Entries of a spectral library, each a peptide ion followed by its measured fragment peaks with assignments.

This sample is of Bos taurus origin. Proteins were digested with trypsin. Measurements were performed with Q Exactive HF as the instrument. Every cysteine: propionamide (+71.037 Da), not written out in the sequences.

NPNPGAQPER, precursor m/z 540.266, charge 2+
mz: 83.817; intensity: 4
mz: 84.081; intensity: 4
mz: 87.056; intensity: 8; ann: a1
mz: 120.081; intensity: 57
mz: 129.102; intensity: 5
mz: 175.119; intensity: 12; ann: y1
mz: 184.108; intensity: 12; ann: a2
mz: 191.118; intensity: 38
mz: 195.077; intensity: 21; ann: b2-NH3
mz: 209.104; intensity: 9
mz: 212.103; intensity: 62; ann: b2
mz: 212.969; intensity: 5
mz: 219.113; intensity: 24
mz: 253.093; intensity: 4
mz: 276.134; intensity: 5
mz: 289.161; intensity: 4
mz: 291.111; intensity: 9
mz: 292.093; intensity: 26
mz: 309.119; intensity: 22; ann: b3-NH3
mz: 326.146; intensity: 10; ann: b3
mz: 354.176; intensity: 5; ann: internal-PGAQ
mz: 377.696; intensity: 46; ann: y7++
mz: 401.215; intensity: 28; ann: y3
mz: 404.156; intensity: 6
mz: 417.691; intensity: 10
mz: 418.201; intensity: 7
mz: 434.717; intensity: 4; ann: y8++
mz: 483.241; intensity: 11; ann: y9++
mz: 522.211; intensity: 5
mz: 523.240; intensity: 14
mz: 529.275; intensity: 10; ann: y4
mz: 531.747; intensity: 6; ann: precursor-NH3++
mz: 600.311; intensity: 5; ann: y5
mz: 657.330; intensity: 12; ann: y6
mz: 718.313; intensity: 12
mz: 754.383; intensity: 100; ann: y7
mz: 805.342; intensity: 9
mz: 862.364; intensity: 38
mz: 868.421; intensity: 9; ann: y8
mz: 933.402; intensity: 8
Posterior probability: 99%

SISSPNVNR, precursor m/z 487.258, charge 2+
mz: 70.066; intensity: 7; ann: imm. P
mz: 72.081; intensity: 8; ann: imm. V
mz: 84.081; intensity: 5
mz: 85.930; intensity: 2
mz: 86.097; intensity: 15; ann: imm. L/I
mz: 87.055; intensity: 4; ann: imm. N
mz: 102.055; intensity: 2
mz: 105.066; intensity: 4
mz: 110.072; intensity: 2
mz: 117.066; intensity: 6
mz: 128.107; intensity: 3
mz: 129.066; intensity: 3
mz: 129.102; intensity: 5
mz: 145.060; intensity: 8
mz: 147.076; intensity: 3; ann: internal-SS-CO
mz: 147.112; intensity: 4
mz: 173.128; intensity: 100; ann: a2
mz: 174.055; intensity: 4
mz: 175.071; intensity: 3; ann: internal-SS
mz: 175.119; intensity: 7; ann: y1
mz: 201.123; intensity: 26; ann: b2
mz: 212.964; intensity: 4
mz: 228.134; intensity: 2
mz: 262.150; intensity: 2
mz: 270.145; intensity: 4; ann: b3-H2O
mz: 288.154; intensity: 2; ann: b3
mz: 289.162; intensity: 3; ann: y2
mz: 300.166; intensity: 12; ann: y5++
mz: 306.109; intensity: 2
mz: 357.175; intensity: 2; ann: b4-H2O
mz: 425.181; intensity: 8
mz: 434.684; intensity: 3
mz: 435.178; intensity: 3
mz: 524.249; intensity: 11
mz: 599.325; intensity: 20; ann: y5
mz: 686.363; intensity: 7; ann: y6
mz: 737.364; intensity: 3
mz: 742.321; intensity: 3
mz: 773.388; intensity: 43; ann: y7
mz: 829.351; intensity: 3
Posterior probability: 99%

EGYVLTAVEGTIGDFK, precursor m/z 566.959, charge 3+
mz: 120.081; intensity: 88; ann: imm. F
mz: 129.102; intensity: 36; ann: y1-H2O
mz: 130.086; intensity: 19; ann: y1-NH3
mz: 136.076; intensity: 98; ann: imm. Y
mz: 143.118; intensity: 18; ann: internal-AV-CO
mz: 147.113; intensity: 51; ann: y1
mz: 171.113; intensity: 40; ann: internal-AV
mz: 173.092; intensity: 17; ann: internal-TA
mz: 173.128; intensity: 19
mz: 175.119; intensity: 54
mz: 187.144; intensity: 21; ann: internal-LT-CO
mz: 193.097; intensity: 25
mz: 197.128; intensity: 25; ann: internal-LT-H2O
mz: 199.108; intensity: 24
mz: 199.180; intensity: 16
mz: 201.123; intensity: 41; ann: internal-VE-CO
mz: 212.967; intensity: 32
mz: 215.139; intensity: 23; ann: internal-LT
mz: 229.118; intensity: 17; ann: internal-VE
mz: 268.164; intensity: 18
mz: 286.139; intensity: 19; ann: internal-VEG
mz: 294.181; intensity: 100; ann: y2
mz: 314.162; intensity: 18
mz: 350.134; intensity: 21; ann: b3
mz: 403.197; intensity: 33
mz: 431.194; intensity: 45; ann: b4-H2O
mz: 466.230; intensity: 75; ann: y4
mz: 579.313; intensity: 27; ann: y5
mz: 603.273; intensity: 22
mz: 627.311; intensity: 31
mz: 645.326; intensity: 22; ann: b6-H2O
mz: 680.376; intensity: 30
mz: 716.360; intensity: 30; ann: b7-H2O
mz: 719.369; intensity: 31; ann: y7-H2O
mz: 737.379; intensity: 96; ann: y7
mz: 821.488; intensity: 21
mz: 848.417; intensity: 35; ann: y8-H2O
mz: 866.424; intensity: 61; ann: y8
mz: 934.572; intensity: 24
mz: 965.495; intensity: 19; ann: y9
Posterior probability: 99%

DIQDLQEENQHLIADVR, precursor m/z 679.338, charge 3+
mz: 141.103; intensity: 5
mz: 175.118; intensity: 13; ann: y1
mz: 183.113; intensity: 7
mz: 201.123; intensity: 84; ann: a2
mz: 226.082; intensity: 5
mz: 227.066; intensity: 4
mz: 229.118; intensity: 20; ann: b2
mz: 244.092; intensity: 20; ann: internal-QD
mz: 246.144; intensity: 4
mz: 274.187; intensity: 100; ann: y2
mz: 274.222; intensity: 5
mz: 295.151; intensity: 7
mz: 357.176; intensity: 15; ann: b3
mz: 389.214; intensity: 6; ann: y3
mz: 460.251; intensity: 16; ann: y4
mz: 472.202; intensity: 10; ann: b4
mz: 494.309; intensity: 4
mz: 522.305; intensity: 5
mz: 573.339; intensity: 16; ann: y5
mz: 597.812; intensity: 6; ann: y10++
mz: 636.379; intensity: 6
mz: 653.322; intensity: 6; ann: y11-H2O++
mz: 662.335; intensity: 9; ann: y11++
mz: 686.417; intensity: 13; ann: y6
mz: 717.357; intensity: 7; ann: y12-H2O++
mz: 717.849; intensity: 17; ann: y12-NH3++
mz: 726.360; intensity: 6; ann: y12++
mz: 782.903; intensity: 15; ann: y13++
mz: 823.474; intensity: 13; ann: y7
mz: 831.909; intensity: 5; ann: y14-NH3++
mz: 840.422; intensity: 16; ann: y14++
mz: 841.404; intensity: 5
mz: 895.940; intensity: 15; ann: y15-NH3++
mz: 904.443; intensity: 7; ann: y15++
mz: 1050.491; intensity: 4
mz: 1065.578; intensity: 6; ann: y9
mz: 1161.512; intensity: 5
mz: 1194.625; intensity: 6; ann: y10
mz: 1323.663; intensity: 7; ann: y11
mz: 1406.651; intensity: 6
Posterior probability: 99%